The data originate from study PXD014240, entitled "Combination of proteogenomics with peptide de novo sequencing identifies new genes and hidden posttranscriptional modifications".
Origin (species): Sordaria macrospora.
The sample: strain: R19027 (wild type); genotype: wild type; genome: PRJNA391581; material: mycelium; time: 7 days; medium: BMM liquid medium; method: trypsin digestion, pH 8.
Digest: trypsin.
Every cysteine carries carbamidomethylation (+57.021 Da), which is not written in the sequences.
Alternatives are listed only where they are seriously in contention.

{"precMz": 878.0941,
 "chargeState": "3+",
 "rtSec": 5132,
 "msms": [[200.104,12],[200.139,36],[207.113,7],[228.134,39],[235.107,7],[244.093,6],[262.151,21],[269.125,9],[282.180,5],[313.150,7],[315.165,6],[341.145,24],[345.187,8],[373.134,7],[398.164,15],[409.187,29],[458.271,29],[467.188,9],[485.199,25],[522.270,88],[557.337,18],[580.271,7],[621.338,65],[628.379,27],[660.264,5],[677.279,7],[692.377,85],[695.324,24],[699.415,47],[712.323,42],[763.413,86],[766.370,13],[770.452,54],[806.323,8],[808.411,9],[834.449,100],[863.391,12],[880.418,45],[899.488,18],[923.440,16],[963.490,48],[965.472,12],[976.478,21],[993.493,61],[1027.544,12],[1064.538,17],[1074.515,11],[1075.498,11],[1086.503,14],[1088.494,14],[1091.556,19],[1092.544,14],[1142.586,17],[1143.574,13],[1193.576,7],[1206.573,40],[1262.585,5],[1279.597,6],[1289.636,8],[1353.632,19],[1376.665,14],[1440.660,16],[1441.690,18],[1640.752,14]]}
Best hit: NLSGPAGDPAIAQSFDQEAAAVLM[Oxidation]SR
Assignment confidence: near certain
Modified residues: oxidation on M24
Calculated monoisotopic mass: 2631.2599 Da
Mass error: +0.2 ppm
Intensity explained: 80%
Cleavages seen: 18 of 25
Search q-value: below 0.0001
Protein match: Protein transport protein SEC23 (SMACR_04008, A0A8S8ZPE0)
Position in protein: 508-533
Species: Sordaria macrospora
Neutral mass: 2631.260 Da
Order not fixed by the main ion series: N1-L2, G4-D8, P9-A10, S25-R26
Peak annotations: int. AQ (200.104); a2 (200.139); int. SF-CO (207.113); b2 (228.134); int. SF (235.107); int. DQ (244.093); y2 (262.151); int. PAI (282.180); int. SGPA (313.150); b3 (315.165); int. PAGD (341.145); y3-CH4SO (345.187); int. DQE (373.134); y3 (409.187); y4-CH4SO (458.271); y4 (522.270); y5-CH4SO (557.337); b7-NH3 (580.271); y5 (621.338); y6-CH4SO (628.379); y6 (692.377); y7-CH4SO (699.415); b8 (712.323); y7 (763.413); y8-CH4SO (770.452); y8 (834.449); b10-NH3 (863.391); b10 (880.418); y9-CH4SO (899.488); y9 (963.490); b11-NH3 (976.478); b11 (993.493); b12 (1064.538); y10-NH3 (1074.515); y10 (1091.556); y11-CH4SO (1142.586); y11 (1206.573); b14-NH3 (1262.585); y12 (1353.632); y13 (1440.660)